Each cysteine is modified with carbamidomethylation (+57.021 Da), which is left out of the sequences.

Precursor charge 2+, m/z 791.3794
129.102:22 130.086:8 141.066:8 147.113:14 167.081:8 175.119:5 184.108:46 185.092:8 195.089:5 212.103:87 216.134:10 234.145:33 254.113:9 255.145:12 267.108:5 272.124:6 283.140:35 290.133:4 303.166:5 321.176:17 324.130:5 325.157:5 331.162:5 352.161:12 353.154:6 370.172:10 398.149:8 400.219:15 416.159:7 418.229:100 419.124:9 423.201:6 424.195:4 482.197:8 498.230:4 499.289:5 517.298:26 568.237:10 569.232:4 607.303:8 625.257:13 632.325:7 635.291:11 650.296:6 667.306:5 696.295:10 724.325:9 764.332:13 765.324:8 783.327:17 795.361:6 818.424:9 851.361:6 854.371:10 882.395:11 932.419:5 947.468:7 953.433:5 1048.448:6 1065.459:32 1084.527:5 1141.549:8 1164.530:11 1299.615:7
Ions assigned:
418.229,y4
212.103,b2
184.108,a2
283.140,b3
234.145,y2
1065.459,b11
517.298,y5
129.102,y1-H2O
321.176,y3
400.219,y4-H2O
147.113,y1
764.332,b8
352.161,b4-H2O
255.145,a3
1164.530,b12
635.291,b7
216.134,y2-H2O
370.172,b4
818.424,y8
254.113,internal PSS-H2O
141.066,b1
130.086,y1-NH3
185.092,internal PS
1141.549,y11
167.081,internal PS-H2O
947.468,y9
1299.615,y13
632.325,y6
272.124,internal PSS
353.154,internal SAGH
851.361,b9
423.201,b5-H2O
1084.527,y10
195.089,internal GH
499.289,y5-H2O
267.108,internal HE
324.130,internal GHE
303.166,y3-H2O
932.419,b10-H2O
498.230,b6
Likeliest peptide: (+26.02)-NAASAGHESVDVPSSK, 90%
Precursor error: +0.7 ppm
Share of listed intensity explained: 78%
Cleavages seen: 15 of 15
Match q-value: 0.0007
Species: Treponema denticola
Neutral mass: 1580.744 Da

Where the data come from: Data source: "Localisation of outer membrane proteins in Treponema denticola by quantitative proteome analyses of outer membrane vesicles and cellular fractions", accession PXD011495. Source organism: Treponema denticola ATCC 35405. Peptides were produced with trypsin as the protease. Spectrometer: Q Exactive.